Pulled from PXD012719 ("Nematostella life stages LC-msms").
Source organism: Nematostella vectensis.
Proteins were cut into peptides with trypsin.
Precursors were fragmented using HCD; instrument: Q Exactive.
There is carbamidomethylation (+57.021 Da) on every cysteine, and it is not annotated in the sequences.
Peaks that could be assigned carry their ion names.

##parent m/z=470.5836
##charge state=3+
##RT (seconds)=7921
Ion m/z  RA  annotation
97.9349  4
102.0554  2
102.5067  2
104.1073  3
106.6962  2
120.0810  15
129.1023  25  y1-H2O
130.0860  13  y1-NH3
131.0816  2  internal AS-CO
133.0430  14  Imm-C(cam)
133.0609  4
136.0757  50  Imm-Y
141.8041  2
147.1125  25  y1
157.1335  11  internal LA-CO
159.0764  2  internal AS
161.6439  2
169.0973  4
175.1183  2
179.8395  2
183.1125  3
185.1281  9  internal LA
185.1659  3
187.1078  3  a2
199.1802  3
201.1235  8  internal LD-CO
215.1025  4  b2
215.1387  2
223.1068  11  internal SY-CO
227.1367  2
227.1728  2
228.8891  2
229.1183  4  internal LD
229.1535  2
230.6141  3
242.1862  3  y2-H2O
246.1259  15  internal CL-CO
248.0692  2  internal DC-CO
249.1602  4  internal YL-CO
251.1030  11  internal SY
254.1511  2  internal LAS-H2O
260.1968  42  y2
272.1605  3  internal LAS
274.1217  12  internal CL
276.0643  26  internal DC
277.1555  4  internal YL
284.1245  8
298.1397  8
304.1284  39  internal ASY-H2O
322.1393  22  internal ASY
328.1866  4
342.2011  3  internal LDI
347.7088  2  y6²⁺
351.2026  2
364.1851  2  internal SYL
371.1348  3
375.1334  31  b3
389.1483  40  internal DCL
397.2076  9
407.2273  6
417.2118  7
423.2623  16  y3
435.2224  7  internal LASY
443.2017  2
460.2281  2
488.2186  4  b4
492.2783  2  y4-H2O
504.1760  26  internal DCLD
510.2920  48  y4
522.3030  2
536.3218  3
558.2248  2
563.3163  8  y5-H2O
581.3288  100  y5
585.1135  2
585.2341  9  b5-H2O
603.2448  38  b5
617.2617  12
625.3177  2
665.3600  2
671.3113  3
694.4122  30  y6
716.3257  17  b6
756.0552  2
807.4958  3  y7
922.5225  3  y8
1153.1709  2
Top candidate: VDCLDILASYLK
Estimated confidence: 99%
Lower-ranked matches: none close
Molecular formula: C63H104N14O20S
Calculated monoisotopic mass: 1408.7272 Da
Intensity explained: 84%
Cleavages seen: 10 of 11
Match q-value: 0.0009
Source protein: Death domain-containing protein (NEMVEDRAFT_v1g237924, A7RFT1)
Taxon: Nematostella vectensis
Observed mass: 1408.729 Da
Residues the ladder does not order: V1-D2